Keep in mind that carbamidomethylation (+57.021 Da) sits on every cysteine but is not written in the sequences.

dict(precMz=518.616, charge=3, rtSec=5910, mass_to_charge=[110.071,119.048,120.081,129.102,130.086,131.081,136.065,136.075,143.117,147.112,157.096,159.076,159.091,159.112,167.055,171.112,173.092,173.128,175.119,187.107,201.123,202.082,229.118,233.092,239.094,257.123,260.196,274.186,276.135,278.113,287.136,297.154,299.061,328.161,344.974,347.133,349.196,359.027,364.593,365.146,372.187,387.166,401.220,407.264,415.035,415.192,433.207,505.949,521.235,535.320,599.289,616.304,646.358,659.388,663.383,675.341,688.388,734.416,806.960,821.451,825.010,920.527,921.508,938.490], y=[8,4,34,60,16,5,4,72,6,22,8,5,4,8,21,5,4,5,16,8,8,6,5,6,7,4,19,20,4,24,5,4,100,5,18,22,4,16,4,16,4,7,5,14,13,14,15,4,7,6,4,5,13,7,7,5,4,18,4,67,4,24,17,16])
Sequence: GVYNSLVSAQQFIK (almost certain, 99%)
Modified residues: none; Chemical formula: C71H112N18O21; Share of listed intensity explained: 59%; Backbone bonds with an ion: 10 of 13
Fragment matches: [(120.081, "immonium F"), (129.102, "a2"), (130.086, "y1-NH3"), (131.081, "internal-SA-CO"), (136.075, "immonium Y"), (147.112, "y1"), (157.096, "b2"), (159.076, "internal-SA"), (159.112, "internal-VS-CO"), (173.128, "internal-SL-CO"), (187.107, "internal-VS"), (201.123, "internal-SL"), (202.082, "internal-NS"), (257.123, "internal-QQ"), (260.196, "y2"), (276.135, "internal-QF"), (278.113, "internal-YN"), (287.136, "internal-SAQ"), (328.161, "internal-AQQ"), (347.133, "internal-YNS-H2O"), (365.146, "internal-YNS"), (407.264, "y3"), (415.192, "internal-SAQQ"), (521.235, "b5"), (535.320, "y4"), (616.304, "b6-H2O"), (646.358, "y5-NH3"), (663.383, "y5"), (734.416, "y6"), (821.451, "y7"), (920.527, "y8")]

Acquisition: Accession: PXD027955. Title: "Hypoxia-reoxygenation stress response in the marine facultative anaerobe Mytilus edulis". The material is from Mytilus edulis. Sample details: material: digestive gland mitochondria; extract: phosphoprotein enrichment; treatment: hypoxia-reoxygenation (10 min anoxia, 15 min reoxygenation). The sample was digested using trypsin. Acquisition instrument: Q Exactive.